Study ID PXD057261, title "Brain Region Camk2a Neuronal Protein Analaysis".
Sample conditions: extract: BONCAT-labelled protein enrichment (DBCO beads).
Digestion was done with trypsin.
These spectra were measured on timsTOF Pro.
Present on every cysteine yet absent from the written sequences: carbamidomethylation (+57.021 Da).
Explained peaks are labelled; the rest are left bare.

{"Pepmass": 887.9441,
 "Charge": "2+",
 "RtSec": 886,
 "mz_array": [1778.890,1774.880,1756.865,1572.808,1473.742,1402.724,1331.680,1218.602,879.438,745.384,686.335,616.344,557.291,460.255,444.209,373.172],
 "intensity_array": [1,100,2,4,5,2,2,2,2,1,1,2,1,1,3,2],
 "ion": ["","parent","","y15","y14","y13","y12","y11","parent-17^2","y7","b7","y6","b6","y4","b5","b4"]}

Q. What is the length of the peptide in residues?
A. It contains 17 residues.

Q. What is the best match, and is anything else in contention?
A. SDVAAIETDKEGVQNAK
Probability correct: 99%

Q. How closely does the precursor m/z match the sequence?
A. Expected m/z 887.9445; deviation -0.5 ppm.

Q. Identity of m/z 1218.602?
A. At m/z 1218.602 the ion is y11, which denotes the last 11 residues (ETDKEGVQNAK), charge 1+.

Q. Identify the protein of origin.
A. Hexokinase-1 (Hk1, P17710), residues 393 to 409.